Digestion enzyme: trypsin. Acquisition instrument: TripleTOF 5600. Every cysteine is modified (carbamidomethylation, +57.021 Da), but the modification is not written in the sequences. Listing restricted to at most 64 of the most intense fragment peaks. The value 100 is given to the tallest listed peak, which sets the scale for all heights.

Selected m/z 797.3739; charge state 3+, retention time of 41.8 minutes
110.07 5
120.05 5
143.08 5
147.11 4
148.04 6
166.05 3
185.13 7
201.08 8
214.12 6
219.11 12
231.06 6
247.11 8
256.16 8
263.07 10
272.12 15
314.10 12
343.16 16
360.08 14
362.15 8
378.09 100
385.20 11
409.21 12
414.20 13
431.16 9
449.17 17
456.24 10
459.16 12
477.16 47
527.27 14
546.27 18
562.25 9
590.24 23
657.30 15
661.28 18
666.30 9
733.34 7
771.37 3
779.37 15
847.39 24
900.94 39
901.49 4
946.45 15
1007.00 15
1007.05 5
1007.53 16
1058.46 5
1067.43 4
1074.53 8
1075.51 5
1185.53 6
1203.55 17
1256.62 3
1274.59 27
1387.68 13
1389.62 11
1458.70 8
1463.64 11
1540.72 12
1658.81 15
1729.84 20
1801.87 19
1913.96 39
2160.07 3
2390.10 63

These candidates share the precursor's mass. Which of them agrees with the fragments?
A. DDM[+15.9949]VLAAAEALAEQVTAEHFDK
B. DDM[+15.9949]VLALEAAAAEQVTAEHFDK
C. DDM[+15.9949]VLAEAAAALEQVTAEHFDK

Candidate A. Series b and y, matched ions: 20 for A, 17 for B and 18 for C.

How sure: confident
Peak assignments:
  110.07 immonium H
  143.08 AA internal
  147.11 y1
  185.13 LA internal
  201.08 AE internal
  214.12 AAA internal
  231.06 b2
  247.11 M[+15.9949]V internal
  256.16 LAA internal
  263.07 DM[+15.9949] internal
  272.12 AAE internal
  314.10 b3-CH4SO
  343.16 AAAE internal
  360.08 b3-H2O
  378.09 b3
  409.21 y3
  449.17 a4
  459.16 b4-H2O
  477.16 b4
  546.27 y4
  590.24 b5
  657.30 y5-H2O
  661.28 b6
  847.39 y7
  900.94 y17++
  946.45 y8
  1074.53 y9
  1203.55 y10
  1274.59 y11
  1387.68 y12
  1458.70 y13
  1658.81 y15
  1729.84 y16
  1913.96 y18
  2160.07 y20